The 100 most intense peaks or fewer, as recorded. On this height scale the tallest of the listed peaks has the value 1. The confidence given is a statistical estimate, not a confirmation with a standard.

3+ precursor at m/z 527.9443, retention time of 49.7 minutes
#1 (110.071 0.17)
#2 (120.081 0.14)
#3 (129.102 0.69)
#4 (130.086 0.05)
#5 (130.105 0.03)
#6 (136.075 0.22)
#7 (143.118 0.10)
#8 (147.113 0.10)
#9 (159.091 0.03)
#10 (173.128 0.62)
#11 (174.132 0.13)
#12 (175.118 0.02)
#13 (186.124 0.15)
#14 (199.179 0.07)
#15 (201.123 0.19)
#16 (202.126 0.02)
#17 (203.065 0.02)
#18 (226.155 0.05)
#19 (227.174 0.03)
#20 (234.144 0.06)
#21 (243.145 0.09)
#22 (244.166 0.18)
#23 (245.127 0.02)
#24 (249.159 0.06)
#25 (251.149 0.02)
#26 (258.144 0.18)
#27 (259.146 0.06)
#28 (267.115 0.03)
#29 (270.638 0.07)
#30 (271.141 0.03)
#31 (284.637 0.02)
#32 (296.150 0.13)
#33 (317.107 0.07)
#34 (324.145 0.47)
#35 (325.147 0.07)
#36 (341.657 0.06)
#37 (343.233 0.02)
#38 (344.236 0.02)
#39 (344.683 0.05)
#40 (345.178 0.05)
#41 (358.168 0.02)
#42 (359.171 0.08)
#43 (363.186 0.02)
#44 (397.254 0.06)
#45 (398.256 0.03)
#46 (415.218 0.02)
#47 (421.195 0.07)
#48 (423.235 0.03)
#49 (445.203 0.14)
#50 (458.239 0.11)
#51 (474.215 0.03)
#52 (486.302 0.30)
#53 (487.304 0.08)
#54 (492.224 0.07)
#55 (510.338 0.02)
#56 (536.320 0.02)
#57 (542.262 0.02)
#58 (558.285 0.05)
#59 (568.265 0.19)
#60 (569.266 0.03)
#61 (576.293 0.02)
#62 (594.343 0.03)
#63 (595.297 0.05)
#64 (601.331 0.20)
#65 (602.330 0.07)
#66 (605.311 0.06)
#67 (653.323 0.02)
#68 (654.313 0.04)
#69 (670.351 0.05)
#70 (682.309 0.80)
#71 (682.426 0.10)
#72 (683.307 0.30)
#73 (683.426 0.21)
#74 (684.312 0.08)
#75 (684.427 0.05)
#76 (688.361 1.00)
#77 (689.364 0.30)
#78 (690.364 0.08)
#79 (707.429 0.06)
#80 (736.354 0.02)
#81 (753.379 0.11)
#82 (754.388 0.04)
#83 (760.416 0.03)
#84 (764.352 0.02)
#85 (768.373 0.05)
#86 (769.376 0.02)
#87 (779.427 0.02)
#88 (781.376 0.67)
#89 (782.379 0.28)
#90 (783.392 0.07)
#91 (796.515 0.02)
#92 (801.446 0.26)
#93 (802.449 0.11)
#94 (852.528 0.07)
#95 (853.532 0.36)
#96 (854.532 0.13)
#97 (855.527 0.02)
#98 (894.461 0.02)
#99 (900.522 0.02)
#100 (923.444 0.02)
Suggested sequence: HWPFNVISDGGKPK
Est. probability: 0.99
Molecular formula: C74H108N20O19
Source protein: Heat shock 70 kDa protein cognate 4 (100114493, A0A7M6UWG2)
Residues: 89-102
Protein's organism: Nasonia vitripennis
Order not shown by the fragments: H1-W2, G10-K12
Labelled peaks:
147.113,y1
244.166,y2
486.302,y5
601.331,y6
688.361,y7
344.683,y7^2
801.446,y8
900.522,y9
324.145,b2
421.195,b3
568.265,b4
284.637,b4^2
682.309,b5
341.657,b5^2
781.376,b6
894.461,b7
129.102,y1-H2O
130.086,y1-NH3
226.155,y2-H2O
670.351,y7-H2O
764.352,b6-NH3
296.150,a2
654.313,a5
753.379,a6
173.128,IS-CO internal
186.124,GK internal
201.123,IS internal
203.065,SD internal
243.145,GGK internal
245.127,PF internal
317.107,SDGG internal
358.168,DGGK internal
359.171,PFN internal
415.218,VISD internal
458.239,PFNV internal
110.071,imm(H)
120.081,imm(F)
159.091,imm(W)
130.105,y1-H2O isotope
174.132,IS-CO internal isotope
202.126,IS internal isotope
325.147,b2 isotope
487.304,y5 isotope
569.266,b4 isotope
602.330,y6 isotope
683.307,b5 isotope
684.312,b5 2nd isotope
689.364,y7 isotope
690.364,y7 2nd isotope
754.388,a6 isotope
782.379,b6 isotope
802.449,y8 isotope

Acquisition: The sample comes from Nasonia vitripennis. The proteins had been digested by trypsin. For these measurements the instrument was Q Exactive HF.